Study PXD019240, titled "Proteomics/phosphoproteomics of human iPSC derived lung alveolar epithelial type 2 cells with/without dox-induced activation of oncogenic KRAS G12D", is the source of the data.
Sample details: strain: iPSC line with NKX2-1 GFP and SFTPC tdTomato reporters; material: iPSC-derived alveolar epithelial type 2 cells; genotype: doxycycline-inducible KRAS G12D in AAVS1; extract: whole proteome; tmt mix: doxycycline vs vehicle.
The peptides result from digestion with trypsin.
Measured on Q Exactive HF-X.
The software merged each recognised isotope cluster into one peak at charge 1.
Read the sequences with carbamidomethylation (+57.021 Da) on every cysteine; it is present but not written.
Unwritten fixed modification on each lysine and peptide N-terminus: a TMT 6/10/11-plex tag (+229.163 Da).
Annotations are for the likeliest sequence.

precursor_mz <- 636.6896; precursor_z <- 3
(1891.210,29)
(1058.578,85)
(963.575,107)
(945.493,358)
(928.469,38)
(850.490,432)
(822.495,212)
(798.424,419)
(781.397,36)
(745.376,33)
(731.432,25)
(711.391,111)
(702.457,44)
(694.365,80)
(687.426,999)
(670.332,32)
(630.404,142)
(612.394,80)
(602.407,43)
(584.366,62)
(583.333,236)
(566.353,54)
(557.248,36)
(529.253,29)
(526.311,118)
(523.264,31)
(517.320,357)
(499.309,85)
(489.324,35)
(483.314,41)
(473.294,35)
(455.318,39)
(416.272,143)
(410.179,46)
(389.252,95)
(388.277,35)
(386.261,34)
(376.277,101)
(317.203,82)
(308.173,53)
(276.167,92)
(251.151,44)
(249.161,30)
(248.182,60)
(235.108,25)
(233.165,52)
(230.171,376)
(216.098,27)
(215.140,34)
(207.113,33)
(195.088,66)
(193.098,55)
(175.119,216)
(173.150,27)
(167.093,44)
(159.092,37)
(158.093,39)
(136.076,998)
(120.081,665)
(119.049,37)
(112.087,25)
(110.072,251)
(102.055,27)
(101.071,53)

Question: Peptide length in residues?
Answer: It contains 15 residues.

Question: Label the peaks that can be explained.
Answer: 175.119 = y_1; 276.167 = y_2; 389.252 = y_3; 526.311 = y_4; 583.333 = y_5; 711.391 = y_6; 798.424 = y_7; 945.493 = y_8; 1058.578 = y_9; 317.203 = b_1; 416.272 = b_2; 517.320 = b_3; 630.404 = b_4; 687.426 = b_5; 850.490 = b_6; 963.575 = b_7; 158.093 = y_1-NH3; 694.365 = y_6-NH3; 781.397 = y_7-NH3; 928.469 = y_8-NH3; 499.309 = b_3-H2O; 612.394 = b_4-H2O; 388.277 = a_2; 489.324 = a_3; 602.407 = a_4; 822.495 = a_6; 167.093 = internal GH-CO; 195.088 = internal GH; 207.113 = internal FS-CO; 215.140 = internal TL; 216.098 = internal SQ; 235.108 = internal FS; 251.151 = internal HL; 308.173 = internal GHL; 410.179 = internal SQGH; 101.071 = Q immonium; 110.072 = H immonium; 112.087 = R-NH3 immonium; 120.081 = F immonium; 136.076 = Y immonium; 230.171 = whole tag

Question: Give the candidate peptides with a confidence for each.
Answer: SVTLGYLFSQGHLTR
Assignment confidence: 99%

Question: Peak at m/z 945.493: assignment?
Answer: The identity of the m/z 945.493 peak is y_8: the last 8 residues (FSQGHLTR), charge 1+.

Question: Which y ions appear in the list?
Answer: y1, y2, y3, y4, y5, y6, y7, y8 and y9.

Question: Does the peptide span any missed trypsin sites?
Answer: The peptide contains none.